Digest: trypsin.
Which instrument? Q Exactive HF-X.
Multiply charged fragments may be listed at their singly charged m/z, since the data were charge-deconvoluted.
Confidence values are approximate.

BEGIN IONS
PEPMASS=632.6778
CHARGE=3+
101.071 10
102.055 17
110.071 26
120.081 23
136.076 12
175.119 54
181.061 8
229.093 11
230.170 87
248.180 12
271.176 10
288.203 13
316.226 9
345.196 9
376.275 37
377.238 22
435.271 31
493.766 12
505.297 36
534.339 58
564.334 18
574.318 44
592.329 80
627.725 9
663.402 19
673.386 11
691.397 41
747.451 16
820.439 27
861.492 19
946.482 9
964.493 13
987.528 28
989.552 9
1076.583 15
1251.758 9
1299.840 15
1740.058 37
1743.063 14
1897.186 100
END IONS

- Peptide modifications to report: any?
  Yes. Modification list: a TMT 6/10/11-plex tag on the N-terminus.

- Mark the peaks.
  whole tag 230.170; b3 592.329; y4 534.339; y1 175.119; b3-H2O 574.318; b4 691.397; b2 505.297; y3 435.271; b5 820.439; imm. F 120.081; b1 377.238; y7 861.492; a4 663.402; a3 564.334; imm. E 102.055; y6 747.451; y10 1076.583; b7 964.493; y2 288.203; b4-H2O 673.386; NN internal 229.093; y2-NH3 271.176; imm. Q 101.071; b7-H2O 946.482; y9 989.552

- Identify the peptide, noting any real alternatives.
  (tmt)-FQSVESGANNVVFIR 99%

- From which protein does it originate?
  THUMP domain-containing protein 1 (THUMPD1, Q9NXG2), residues 117 to 131.

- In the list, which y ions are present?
  y1, y2, y3, y4, y6, y7, y9 and y10.

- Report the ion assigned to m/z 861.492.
  At m/z 861.492: y7, corresponding to the last 7 residues (NNVVFIR), charge 1+.

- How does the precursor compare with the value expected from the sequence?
  The theoretical value, m/z 632.6774, yields a relative error of +0.6 ppm.